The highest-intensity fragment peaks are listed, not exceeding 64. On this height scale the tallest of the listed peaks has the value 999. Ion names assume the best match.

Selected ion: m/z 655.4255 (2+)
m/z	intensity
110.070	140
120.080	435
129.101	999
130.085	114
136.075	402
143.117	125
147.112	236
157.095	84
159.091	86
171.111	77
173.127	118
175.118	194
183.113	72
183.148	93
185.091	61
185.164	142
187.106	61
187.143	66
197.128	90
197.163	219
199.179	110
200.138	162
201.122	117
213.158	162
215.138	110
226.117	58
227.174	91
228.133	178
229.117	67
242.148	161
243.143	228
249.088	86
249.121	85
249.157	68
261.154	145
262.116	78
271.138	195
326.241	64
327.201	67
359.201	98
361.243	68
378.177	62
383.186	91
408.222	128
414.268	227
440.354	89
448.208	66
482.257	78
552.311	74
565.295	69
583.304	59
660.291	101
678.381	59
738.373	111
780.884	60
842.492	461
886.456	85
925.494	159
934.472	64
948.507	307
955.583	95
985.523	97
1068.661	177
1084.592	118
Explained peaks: y1 +K (147.112) | y3 +TI (361.243) | y8 (842.492) | y9 +L (955.583) | y10 +L (1068.661) | y1-H2O (129.101) | y1-NH3 (130.085)
Best hit: KILLPVDAVTIK (probable)
Chemical formula: C62H112N14O16; Precursor error: -1.2 ppm; Bonds covered: 5 of 11; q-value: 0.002; Neutral mass: 1308.836 Da

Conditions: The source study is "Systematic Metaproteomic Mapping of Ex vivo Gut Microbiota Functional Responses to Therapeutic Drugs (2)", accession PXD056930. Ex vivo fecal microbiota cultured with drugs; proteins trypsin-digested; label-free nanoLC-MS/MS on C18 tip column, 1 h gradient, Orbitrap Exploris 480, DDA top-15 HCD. Recorded for this sample: organism: human gut metagenome; material: feces (ex vivo cultured gut microbiota). Digestion: trypsin. Mass spectrometer Orbitrap Exploris 480, fragmentation HCD.